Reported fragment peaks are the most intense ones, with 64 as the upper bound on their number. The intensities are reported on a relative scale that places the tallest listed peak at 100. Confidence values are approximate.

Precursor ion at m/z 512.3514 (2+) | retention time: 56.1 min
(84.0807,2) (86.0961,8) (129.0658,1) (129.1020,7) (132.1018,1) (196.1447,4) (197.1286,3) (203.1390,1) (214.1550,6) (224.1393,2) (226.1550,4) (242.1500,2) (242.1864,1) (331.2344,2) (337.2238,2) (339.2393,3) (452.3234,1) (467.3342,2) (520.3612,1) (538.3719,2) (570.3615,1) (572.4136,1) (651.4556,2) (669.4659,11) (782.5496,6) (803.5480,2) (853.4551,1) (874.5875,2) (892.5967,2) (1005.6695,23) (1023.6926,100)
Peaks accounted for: 132.1018: y1, 203.1390: y2, 331.2344: y3, 572.4136: y5, 669.4659: y6, 782.5496: y7, 242.1500: b2, 892.5967: b8, 224.1393: b2-H2O, 337.2238: b3-H2O, 803.5480: b7-H2O, 874.5875: b8-H2O, 214.1550: a2, 1023.6926: parent, 339.2393: int LPK, 452.3234: int ILPK, 467.3342: int PKIK, 538.3719: int PKIKA, 84.0807: imm K-NH3, 86.0961: imm L/I
Best match: QILPKIKAI (0.99)
PTMs: none; Mass error: +3.0 ppm; Share of listed intensity explained: 76%; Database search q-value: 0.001; Taxon: Homo sapiens; Neutral mass: 1022.688 Da

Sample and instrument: The sample was prepared from Homo sapiens. The sample: run type: fraction series; strain: SK-N-MC expressing HLA-A*02:01; material: cells; health: Ewing sarcoma; treatment: untreated; extract: HLA class I peptides (bb7.2 immunoprecipitation); fraction: 2. Enzyme field: none; sample not digested. The instrument in this experiment was Orbitrap Fusion.